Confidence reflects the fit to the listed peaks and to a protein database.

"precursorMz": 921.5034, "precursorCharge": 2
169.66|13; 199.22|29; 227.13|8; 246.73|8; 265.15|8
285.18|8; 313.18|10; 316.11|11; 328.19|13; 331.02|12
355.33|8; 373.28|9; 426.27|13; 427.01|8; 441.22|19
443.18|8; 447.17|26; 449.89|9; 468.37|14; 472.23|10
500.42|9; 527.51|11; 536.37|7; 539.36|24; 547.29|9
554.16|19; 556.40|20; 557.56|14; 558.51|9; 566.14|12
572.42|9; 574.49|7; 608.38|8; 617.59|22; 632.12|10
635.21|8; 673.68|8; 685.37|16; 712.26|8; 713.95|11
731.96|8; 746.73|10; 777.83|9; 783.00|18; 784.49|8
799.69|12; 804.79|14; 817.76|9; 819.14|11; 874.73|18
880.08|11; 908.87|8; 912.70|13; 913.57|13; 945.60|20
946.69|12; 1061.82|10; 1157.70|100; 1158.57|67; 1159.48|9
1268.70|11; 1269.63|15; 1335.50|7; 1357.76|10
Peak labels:
ion	m/z
y5	447.17
y7	617.59
y9	817.76
y10	874.73
y11	945.60
y13	1157.70
b2	227.13
b3	328.19
b7	685.37
y4-NH3	373.28
b5-H2O	468.37
b6-H2O	539.36
a2	199.22
y14-NH3 or a14	1268.70
precursor-H2O 2+	912.70
y11 M+1	946.69
y13 M+1	1158.57
Assignment: LITGTAQPDAGTVAVGGSVK, 0.90
Monoisotopic mass: 1840.9894 Da
Error: +1.5 ppm
Matched intensity: 45%
Cleavages seen: 8 of 19
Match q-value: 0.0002
Observed mass: 1840.992 Da
Residues whose order the peaks leave open: G4-Q7, P8-D9, T12-V13, A14-V15, G16-K20

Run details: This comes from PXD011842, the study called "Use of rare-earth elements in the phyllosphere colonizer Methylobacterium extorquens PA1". Sample organism: Methylorubrum extorquens PA1. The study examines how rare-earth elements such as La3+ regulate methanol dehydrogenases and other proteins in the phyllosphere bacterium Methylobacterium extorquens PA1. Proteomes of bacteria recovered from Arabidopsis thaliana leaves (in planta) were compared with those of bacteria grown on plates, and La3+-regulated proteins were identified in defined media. Recorded for this sample: strain: PA1; material: bacterial cells; setting: in planta (Arabidopsis thaliana phyllosphere). Peptides were produced with trypsin as the protease. Instrument = Orbitrap Fusion; fragmentation = HCD. Low-resolution MS/MS; allow 0.5 m/z on fragment masses.